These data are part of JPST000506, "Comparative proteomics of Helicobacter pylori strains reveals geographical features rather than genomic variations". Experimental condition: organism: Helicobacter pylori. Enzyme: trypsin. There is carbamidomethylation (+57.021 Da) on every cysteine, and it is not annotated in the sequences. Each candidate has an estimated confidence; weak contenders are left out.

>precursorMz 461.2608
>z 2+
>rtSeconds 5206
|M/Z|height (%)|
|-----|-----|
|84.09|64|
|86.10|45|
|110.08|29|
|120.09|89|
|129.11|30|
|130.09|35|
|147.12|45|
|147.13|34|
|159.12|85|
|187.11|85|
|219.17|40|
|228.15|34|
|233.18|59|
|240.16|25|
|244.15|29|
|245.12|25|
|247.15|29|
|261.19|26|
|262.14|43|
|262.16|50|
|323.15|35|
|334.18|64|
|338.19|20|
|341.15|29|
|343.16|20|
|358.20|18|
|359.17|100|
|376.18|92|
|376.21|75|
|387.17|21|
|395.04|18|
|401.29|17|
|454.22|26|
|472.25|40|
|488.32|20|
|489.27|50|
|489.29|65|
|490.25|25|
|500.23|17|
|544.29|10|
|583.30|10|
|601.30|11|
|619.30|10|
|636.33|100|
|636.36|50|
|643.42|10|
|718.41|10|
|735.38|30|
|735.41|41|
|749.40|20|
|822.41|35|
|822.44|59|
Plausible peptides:
* VSVFLNDK 99%
Chemical formula: C42H68N10O13
Mass error: +11.2 ppm
Ions assigned: 262.14: y2, 376.18: y3, 472.25: y4-17, 489.27: y4, 619.30: y5-17, 636.33: y5, 735.41: y6, 822.44: y7